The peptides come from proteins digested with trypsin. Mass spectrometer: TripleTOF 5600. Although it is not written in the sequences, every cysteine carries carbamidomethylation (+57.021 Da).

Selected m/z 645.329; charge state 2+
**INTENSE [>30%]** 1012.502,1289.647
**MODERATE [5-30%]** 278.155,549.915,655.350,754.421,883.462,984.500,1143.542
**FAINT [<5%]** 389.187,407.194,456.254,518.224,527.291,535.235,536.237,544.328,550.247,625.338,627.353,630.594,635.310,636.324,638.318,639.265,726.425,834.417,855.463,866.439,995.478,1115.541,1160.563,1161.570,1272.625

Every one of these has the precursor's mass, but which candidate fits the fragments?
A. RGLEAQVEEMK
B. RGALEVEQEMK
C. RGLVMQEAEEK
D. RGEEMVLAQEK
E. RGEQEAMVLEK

A
Series b and y, matched ions: 11 for A, 6 for B, 1 for C, 1 for D and 1 for E.

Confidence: 99%
Assignments: y2 at 278.16; y3-H2O at 389.19; y3 at 407.19; b4 at 456.25; y4-H2O at 518.22; b5 at 527.29; y4 at 536.24; a6 at 627.35; y5 at 635.31; precursor-H2O(2+) at 636.32; b6-NH3 at 638.32; b6 at 655.35; a7 at 726.43; b7 at 754.42; a8 at 855.46; b8-NH3 at 866.44; b8 at 883.46; b9-NH3 at 995.48; b9 at 1012.50; y10-H2O at 1115.54; b10 at 1143.54; precursor at 1289.65